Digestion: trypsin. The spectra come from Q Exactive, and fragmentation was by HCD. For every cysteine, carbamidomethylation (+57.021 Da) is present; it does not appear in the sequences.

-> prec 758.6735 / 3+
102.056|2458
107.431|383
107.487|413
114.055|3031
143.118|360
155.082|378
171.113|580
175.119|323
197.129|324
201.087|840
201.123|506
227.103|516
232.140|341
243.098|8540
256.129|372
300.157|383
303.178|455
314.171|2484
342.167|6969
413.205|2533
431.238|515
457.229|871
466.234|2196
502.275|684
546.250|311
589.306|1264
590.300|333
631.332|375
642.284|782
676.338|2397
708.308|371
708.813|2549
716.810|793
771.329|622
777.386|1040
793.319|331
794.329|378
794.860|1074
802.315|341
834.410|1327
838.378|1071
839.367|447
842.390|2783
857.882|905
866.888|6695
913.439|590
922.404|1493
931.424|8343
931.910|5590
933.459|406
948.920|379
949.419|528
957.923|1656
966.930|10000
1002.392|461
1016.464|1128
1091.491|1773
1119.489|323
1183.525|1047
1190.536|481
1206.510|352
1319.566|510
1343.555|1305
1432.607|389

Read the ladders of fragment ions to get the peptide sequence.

Taking the precursor at m/z 758.6735 with its charge of 3+, we get a neutral mass of 2272.999 Da.

The y ions, taken from the C-terminus, build up from water plus a proton (19.018):
y1 175.119: +156.101 = R
y2 232.140: +57.021 = G
y3 303.178: +71.038 = A
y4 431.238: +128.060 = Q
y5 502.275: +71.037 = A
y6 589.306: +87.031 = S
y7 676.338: +87.032 = S
y8 777.386: +101.048 = T
y9 834.410: +57.024 = G
y11 1091.491: +257.081 = tentatively C(+57.02) + P, order unknown
y12 1206.510: +115.019 = D
y14 1432.607: +226.097 = tentatively E + P, order unknown
What remains between the final y ion and the whole peptide (MH+)? 841.40 = residues not identified by this step

Stepping through the b ions from the N-terminus, beginning from a proton (1.007):
b1 114.055: +113.048 = A with the terminal +42.01
b2 243.098: +129.043 = E
b3 342.167: +99.069 = V
b4 413.205: +71.038 = A
b? 1183.525: +770.320 = residues not identified by this step
b? 1343.555: +160.030 = C(+57.02)

From b 413.205, y 1432.607 and the neutral mass: 429.20 = residues not identified by this step
From b 1343.555, y 834.410 and the neutral mass: 97.05 = P

The steps fix (ac)-AEVA{429.20}{226.097}DCPGTSSAQAGR, where a mass stands for residues that they leave open.

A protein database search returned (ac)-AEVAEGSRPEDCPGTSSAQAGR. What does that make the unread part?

429.20: EGSR, 429.197 by calculation
226.097: PE, 226.095 by calculation
Total: 2272.998 Da calculated, 2272.999 Da from the precursor.

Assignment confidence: 99%
Peak assignments:
175.119	y1 +R
232.140	y2 +G
303.178	y3 +A
431.238	y4 +Q
502.275	y5 +A
589.306	y6 +S
676.338	y7 +S
777.386	y8 +T
834.410	y9 +G
466.234	y10^2+ +P
1091.491	y11 +C
546.250	y11^2+
1206.510	y12 +D
1432.607	y14 +PE
716.810	y14^2+
794.860	y15^2+ +R
838.378	y16^2+ +S
866.888	y17^2+ +G
966.930	y19^2+ +AE
1016.464	y20^2+ +V
114.055	b1 +(ac)-A
243.098	b2 +E
342.167	b3 +V
413.205	b4 +A
1183.525	b11
1343.555	b12 +C
457.229	y10-H2O^2+
857.882	y17-H2O^2+
957.923	y19-H2O^2+
314.171	a3
143.118	internal-VA-CO
155.082	internal-PG
171.113	internal-VA
201.087	internal-AE
227.103	internal-PE
256.129	internal-PGT
300.157	internal-EVA
102.056	E immonium